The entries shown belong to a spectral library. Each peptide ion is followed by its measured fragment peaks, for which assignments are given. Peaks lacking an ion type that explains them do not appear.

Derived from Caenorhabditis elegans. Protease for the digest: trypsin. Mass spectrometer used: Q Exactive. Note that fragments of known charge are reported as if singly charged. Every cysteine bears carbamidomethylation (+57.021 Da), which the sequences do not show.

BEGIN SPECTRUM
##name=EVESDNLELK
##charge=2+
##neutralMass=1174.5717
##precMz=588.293
m/z 947.47 intensité 552 "y8"
m/z 929.46 intensité 76 "y8-H2O"
m/z 818.43 intensité 400 "y7"
m/z 389.24 intensité 81 "y3"
m/z 371.23 intensité 122 "y3-H2O"
m/z 260.20 intensité 354 "y2"
m/z 229.12 intensité 107 "b2"
m/z 211.11 intensité 141 "b2-H2O"
m/z 201.12 intensité 999 "a2"
m/z 147.11 intensité 294 "y1"
END SPECTRUM
Conf.: 0.99

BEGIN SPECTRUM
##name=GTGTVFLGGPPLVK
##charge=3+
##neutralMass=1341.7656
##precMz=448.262
m/z 780.49 intensité 118 "y8"
m/z 667.41 intensité 999 "y7"
m/z 610.39 intensité 120 "y6"
m/z 553.37 intensité 395 "y5"
m/z 545.27 intensité 169 "b6-H2O"
m/z 456.32 intensité 165 "y4"
m/z 398.20 intensité 133 "b5-H2O"
m/z 365.22 intensité 27 "internal GPPL"
m/z 359.27 intensité 17 "y3"
m/z 309.15 intensité 34 "internal GGPP"
m/z 308.20 intensité 41 "internal PPL"
m/z 299.13 intensité 53 "b4-H2O"
m/z 277.19 intensité 154 "y5++"
m/z 246.18 intensité 73 "y2"
m/z 212.10 intensité 44 "internal GGP"
m/z 211.14 intensité 30 "internal PL"
m/z 183.15 intensité 15 "internal PL-CO"
m/z 159.08 intensité 151 "b2"
m/z 147.11 intensité 132 "y1"
m/z 141.07 intensité 48 "b2-H2O"
END SPECTRUM
Conf.: 0.99

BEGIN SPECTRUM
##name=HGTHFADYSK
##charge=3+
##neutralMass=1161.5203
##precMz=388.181
m/z 766.33 intensité 999 "b7"
m/z 730.34 intensité 34 "y6"
m/z 651.30 intensité 221 "b6"
m/z 583.27 intensité 270 "y5"
m/z 512.24 intensité 69 "y4"
m/z 433.19 intensité 430 "b4"
m/z 415.18 intensité 38 "b4-H2O"
m/z 405.20 intensité 57 "a4"
m/z 397.21 intensité 238 "y3"
m/z 334.14 intensité 38 "internal FAD"
m/z 296.14 intensité 142 "b3"
m/z 290.63 intensité 276 "b5++"
m/z 278.12 intensité 60 "b3-H2O"
m/z 251.10 intensité 90 "internal YS"
m/z 234.14 intensité 285 "y2"
m/z 217.10 intensité 99 "b4++"
m/z 216.13 intensité 57 "y2-H2O"
m/z 195.09 intensité 156 "b2"
m/z 147.11 intensité 248 "y1"
END SPECTRUM
Conf.: 0.99